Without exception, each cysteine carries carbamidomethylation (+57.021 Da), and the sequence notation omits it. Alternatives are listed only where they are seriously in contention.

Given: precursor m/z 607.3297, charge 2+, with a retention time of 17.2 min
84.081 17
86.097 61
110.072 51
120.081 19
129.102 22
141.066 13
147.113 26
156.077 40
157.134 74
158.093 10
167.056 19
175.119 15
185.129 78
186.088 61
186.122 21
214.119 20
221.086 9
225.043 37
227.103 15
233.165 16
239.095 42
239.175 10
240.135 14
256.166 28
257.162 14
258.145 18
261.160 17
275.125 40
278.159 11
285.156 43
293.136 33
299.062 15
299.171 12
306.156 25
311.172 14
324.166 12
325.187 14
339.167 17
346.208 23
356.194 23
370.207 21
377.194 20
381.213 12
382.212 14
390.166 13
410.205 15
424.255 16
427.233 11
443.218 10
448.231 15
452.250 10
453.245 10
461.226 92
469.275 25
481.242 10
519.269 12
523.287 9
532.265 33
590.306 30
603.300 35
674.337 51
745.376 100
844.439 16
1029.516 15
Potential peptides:
1. AIANVAAAAPAHH: 99%
Error: +7.0 ppm; Neutral mass: 1212.645 Da
Ion assignments: {"y8+": 745.376, "y4+": 461.226, "b2+": 185.129, "a2+": 157.134, "internal-AN": 186.088, "imm. L/I": 86.097, "y7+": 674.337, "imm. H": 110.072, "internal-ANV": 285.156, "y2-H2O+": 275.125, "y1+": 156.077, "y6+": 603.300, "y2+": 293.136, "y5+": 532.265, "b3+": 256.166, "internal-PAH": 306.156, "b5+": 469.275, "internal-ANVA": 356.194, "internal-NV-CO": 186.122, "b4+": 370.207, "internal-APAH": 377.194, "internal-NV": 214.119, "y9+": 844.439, "y11+": 1029.516, "internal-AAAP": 311.172, "internal-AAP": 240.135, "internal-IAN": 299.171, "y4-H2O+": 443.218, "b5-NH3+": 452.250, "internal-AN-CO": 158.093, "b6-NH3+": 523.287}

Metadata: The protein sample was treated with trypsin for digestion. The fragments were produced by HCD.